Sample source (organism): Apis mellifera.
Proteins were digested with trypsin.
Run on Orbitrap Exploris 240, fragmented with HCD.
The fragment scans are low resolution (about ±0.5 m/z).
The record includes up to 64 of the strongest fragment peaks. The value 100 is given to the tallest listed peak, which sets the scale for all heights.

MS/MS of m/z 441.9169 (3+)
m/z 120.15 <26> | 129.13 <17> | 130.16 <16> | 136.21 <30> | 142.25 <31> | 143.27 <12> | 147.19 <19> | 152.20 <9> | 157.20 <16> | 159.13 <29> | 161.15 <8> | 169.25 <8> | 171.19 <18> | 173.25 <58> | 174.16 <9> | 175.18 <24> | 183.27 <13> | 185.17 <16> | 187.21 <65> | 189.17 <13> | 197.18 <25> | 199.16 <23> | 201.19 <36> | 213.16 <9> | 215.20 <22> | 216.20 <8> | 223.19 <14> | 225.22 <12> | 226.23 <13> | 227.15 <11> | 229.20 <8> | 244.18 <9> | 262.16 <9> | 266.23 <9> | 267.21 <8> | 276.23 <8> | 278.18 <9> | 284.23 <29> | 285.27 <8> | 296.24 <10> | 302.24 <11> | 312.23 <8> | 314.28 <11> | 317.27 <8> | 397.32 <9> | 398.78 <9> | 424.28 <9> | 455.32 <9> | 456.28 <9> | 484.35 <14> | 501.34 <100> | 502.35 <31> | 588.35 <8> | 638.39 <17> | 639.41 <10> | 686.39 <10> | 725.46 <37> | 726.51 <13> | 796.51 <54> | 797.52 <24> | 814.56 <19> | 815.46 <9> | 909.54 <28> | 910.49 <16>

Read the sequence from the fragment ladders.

The precursor m/z of 441.9169 at charge 3+ translates to a neutral mass of 1322.729 Da.

Reading the y ions from the C-terminus, with water plus a proton (19.018) as the start:
y1 175.18: +156.16 = R
y2 276.23: +101.05 = T
y4 501.34: +225.11 = possibly K/Q + P (order not shown)
y5 638.39: +137.05 = H
y6 725.46: +87.07 = S
y7 796.51: +71.05 = A
y8 909.54: +113.03 = L/I
Interval from the last y ion to the full peptide (MH+): 414.20 = a gap of unknown composition

Here is the b series, read from the N-terminus and starting from a proton (1.007):
b2 215.20: +214.19 = possibly D + V, or L/I + T (order not shown)
b3 302.24: +87.04 = S
b(n) 686.39: +384.15 = a gap of unknown composition

The complement of y 909.54 lies 112.96 from b 302.24: L/I

Combined: <gap 214.19>SLLASH<gap 225.11>TR. These steps give only the mass of each gap. L is written for L/I.

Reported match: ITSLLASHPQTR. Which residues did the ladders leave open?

IT accounts for the 214.19 gap (calc. 214.132).
PQ accounts for the 225.11 gap (calc. 225.111).
Whole peptide: calculated 1322.731 Da, measured 1322.729.

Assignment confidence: secure, 99%
Peak assignments: 157.20 y(1)-H2O, 175.18 y(1), 187.21 a(2), 197.18 b(2)-H2O, 215.20 b(2), 276.23 y(2), 284.23 b(3)-H2O, 302.24 b(3), 397.32 b(4)-H2O, 398.78 y(7) 2+, 455.32 y(8) 2+, 484.35 y(4)-NH3, 501.34 y(4), 502.35 y(4) iso1, 638.39 y(5), 639.41 y(5) iso1, 686.39 b(7), 725.46 y(6), 726.51 y(6) iso1, 796.51 y(7), 797.52 y(7) iso1, 909.54 y(8), 910.49 y(8) iso1